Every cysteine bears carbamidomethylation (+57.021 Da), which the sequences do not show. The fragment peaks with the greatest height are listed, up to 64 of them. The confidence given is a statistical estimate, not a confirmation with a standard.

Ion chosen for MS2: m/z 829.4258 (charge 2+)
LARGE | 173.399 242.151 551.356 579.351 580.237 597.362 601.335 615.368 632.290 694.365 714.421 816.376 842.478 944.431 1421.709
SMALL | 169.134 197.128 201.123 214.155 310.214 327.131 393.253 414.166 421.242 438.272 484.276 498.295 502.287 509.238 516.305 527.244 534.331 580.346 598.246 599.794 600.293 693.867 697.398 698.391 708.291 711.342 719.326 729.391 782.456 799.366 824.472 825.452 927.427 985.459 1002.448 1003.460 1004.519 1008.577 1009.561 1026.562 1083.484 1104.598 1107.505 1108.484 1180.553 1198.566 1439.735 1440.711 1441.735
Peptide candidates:
* QLPVIYQPSPDNSIS 99%
Molecular formula: C74H116N18O25
Calculated monoisotopic mass: 1656.8359 Da
Share of listed intensity explained: 54%
Cleavages seen: 8 of 14
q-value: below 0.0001
Termini: one end was not made by the enzyme
Residues whose order the peaks leave open: Q1-L2, P3-V4, P10-S13, I14-S15
Interpreted peaks:
169.134  internal PV-CO
197.128  internal PV
201.123  y2-H2O
214.155  a2
242.151  b2
310.214  internal LPV
327.131  internal PDN
414.166  internal SPDN
421.242  b4-NH3
438.272  b4
527.244  internal PDNSI
534.331  b5-NH3
551.356  b5
598.246  internal PSPDNS
601.335  internal PVIYQ
632.290  y6
697.398  b6-NH3
698.391  internal PVIYQP
714.421  b6
719.326  y7
816.376  y8
824.472  b7-H2O
825.452  b7-NH3
842.478  b7
944.431  y9
1026.562  b9
1107.505  y10
1421.709  b13-H2O
1439.735  b13

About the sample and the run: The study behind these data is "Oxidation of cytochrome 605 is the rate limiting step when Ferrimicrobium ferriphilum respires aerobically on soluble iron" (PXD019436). Taxonomy: Ferrimicrobium acidiphilum DSM 19497. The sample: run type: fraction series; strain: DSM 19497; material: cells; fraction: basic reverse phase fraction 09. Cleaved with trypsin. Spectra were recorded on Orbitrap Fusion using HCD fragmentation.